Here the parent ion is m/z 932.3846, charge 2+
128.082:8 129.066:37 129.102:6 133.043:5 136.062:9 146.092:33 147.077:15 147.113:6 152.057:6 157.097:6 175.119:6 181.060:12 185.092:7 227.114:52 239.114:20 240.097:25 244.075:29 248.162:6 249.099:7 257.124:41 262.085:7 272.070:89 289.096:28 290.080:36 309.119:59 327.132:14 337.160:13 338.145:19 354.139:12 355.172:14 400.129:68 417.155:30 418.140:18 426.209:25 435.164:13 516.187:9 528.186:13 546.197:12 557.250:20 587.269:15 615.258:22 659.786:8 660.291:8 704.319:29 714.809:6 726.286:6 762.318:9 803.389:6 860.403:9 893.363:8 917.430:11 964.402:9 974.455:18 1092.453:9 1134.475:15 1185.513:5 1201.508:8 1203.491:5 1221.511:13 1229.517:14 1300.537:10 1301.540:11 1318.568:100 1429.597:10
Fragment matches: 1318.568 y13 | 272.070 b2-H2O | 400.129 b3-H2O | 227.114 y2 | 257.124 int(QQ) | 290.080 b2 | 417.155 int(C[+57.0215]QQ) | 704.319 y6 | 289.096 int(C[+57.0215]Q) | 426.209 y4 | 557.250 y5 | 338.145 y3-NH3 | 974.455 y10 | 418.140 b3 | 1134.475 y11 | 355.172 y3 | 1221.511 y12 | 337.160 y3-H2O | 528.186 b4-H2O | 546.197 b4 | 1301.540 y13-NH3 | 917.430 y9 | 1429.597 y14-NH3 | 860.403 y8 | 516.187 int(PSC[+57.0215]GGG) | 660.291 y13^2 iso1 | 659.786 y13^2 | 185.092 int(PS) | 262.085 a2 | 803.389 y7 | 714.809 y14-H2O^2 | 129.102 int(GV-CO) | 157.097 int(GV) | 133.043 immonium C(cam) | 1203.491 y12-H2O
Peptide call: EC[+57.0215]QQPSC[+57.0215]GGGVFMAQHA (confidence 0.99)
Molecular formula: C75H114N24O26S3
Theoretical neutral mass: 1862.7498 Da
Mass error: +2.6 ppm
Bond coverage: 14 of 16
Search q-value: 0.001
Protein: Ubiquitin-like protein 1-ribosomal protein eS31 fusion protein (rps-27A, P37165)
Location: 114-130
Precursor neutral mass: 1862.755 Da
Termini: one end was not made by the enzyme
Residues whose order the peaks leave open: E1-C2, H16-A17

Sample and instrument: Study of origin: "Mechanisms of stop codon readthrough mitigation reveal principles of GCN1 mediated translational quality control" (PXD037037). Species in the dataset: Caenorhabditis elegans and Homo sapiens. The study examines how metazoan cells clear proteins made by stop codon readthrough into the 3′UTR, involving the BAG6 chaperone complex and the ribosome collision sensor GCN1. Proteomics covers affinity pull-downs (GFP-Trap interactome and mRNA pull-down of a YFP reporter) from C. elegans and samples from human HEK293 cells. Digestion: trypsin. Instrument = Q Exactive HF; fragmentation = HCD.